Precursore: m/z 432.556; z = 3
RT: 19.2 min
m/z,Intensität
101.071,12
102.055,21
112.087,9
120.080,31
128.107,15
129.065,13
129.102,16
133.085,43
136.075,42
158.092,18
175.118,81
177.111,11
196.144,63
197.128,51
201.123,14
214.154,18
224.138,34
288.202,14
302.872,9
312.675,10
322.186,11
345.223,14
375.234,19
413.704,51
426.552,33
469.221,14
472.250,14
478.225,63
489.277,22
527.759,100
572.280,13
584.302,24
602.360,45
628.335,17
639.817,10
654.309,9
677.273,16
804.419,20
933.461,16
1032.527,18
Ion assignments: 175.12 y1 +R, 288.20 y2 +L, 375.23 y3 +S, 489.28 y4 +N, 602.36 y5 +I, 804.42 y7 +SD, 478.23 y8(2+) +E(na), 527.76 y9(2+) +V, 584.30 y10(2+) +L, 158.09 y1-17, 472.25 y4-17, 469.22 y8-18(2+), 224.14 b2-18, 677.27 b6-17, 101.07 a1, 214.15 a2, 426.55 prec-18(3+), 201.12 SL internal, 112.09 immonium R-17
Leading candidate: QLVESDINSLR with a sodium ion in place of a proton (+21.982 Da) (unlocalised) (0.90)

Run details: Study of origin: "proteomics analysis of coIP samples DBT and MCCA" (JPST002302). Sample origin: Mus musculus. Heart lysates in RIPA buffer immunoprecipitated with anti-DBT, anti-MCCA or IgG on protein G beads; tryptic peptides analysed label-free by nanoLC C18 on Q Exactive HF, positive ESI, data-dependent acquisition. The digestion used trypsin. Acquired with HCD fragmentation.